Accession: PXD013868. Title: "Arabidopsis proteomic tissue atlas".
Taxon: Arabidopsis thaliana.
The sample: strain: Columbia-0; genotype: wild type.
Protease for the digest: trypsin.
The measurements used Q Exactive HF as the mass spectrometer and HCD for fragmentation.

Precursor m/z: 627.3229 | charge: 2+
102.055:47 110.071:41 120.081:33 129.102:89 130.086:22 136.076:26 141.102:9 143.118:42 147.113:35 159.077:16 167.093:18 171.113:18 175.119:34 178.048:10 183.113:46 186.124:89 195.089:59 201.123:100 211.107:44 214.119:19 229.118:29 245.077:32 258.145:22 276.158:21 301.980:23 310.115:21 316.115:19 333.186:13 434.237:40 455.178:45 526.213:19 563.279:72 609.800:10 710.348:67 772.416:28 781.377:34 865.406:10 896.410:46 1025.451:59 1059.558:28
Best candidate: GHDEVVEVIEK
ID confidence: secure
Calculated monoisotopic mass: 1252.6299 Da
Precursor mass error: +1.0 ppm
Bonds covered: 5 of 10
Species: Arabidopsis thaliana
Order taken from the database: G1-H2, E4-V8
Identified fragments: 102.055 [imm. E], 110.071 [imm. H], 129.102 [y1-H2O], 130.086 [y1-NH3], 147.113 [y1], 167.093 [a2], 195.089 [b2], 258.145 [y2-H2O], 276.158 [y2], 310.115 [b3], 865.406 [b8], 1059.558 [y9]
Probably mixed in: EVEDAFETSAR [z=2] - 175.119 [y1], 229.118 [b2], 333.186 [y3], 434.237 [y4], 563.279 [y5], 710.348 [y6], 896.410 [y8], 1025.451 [y9]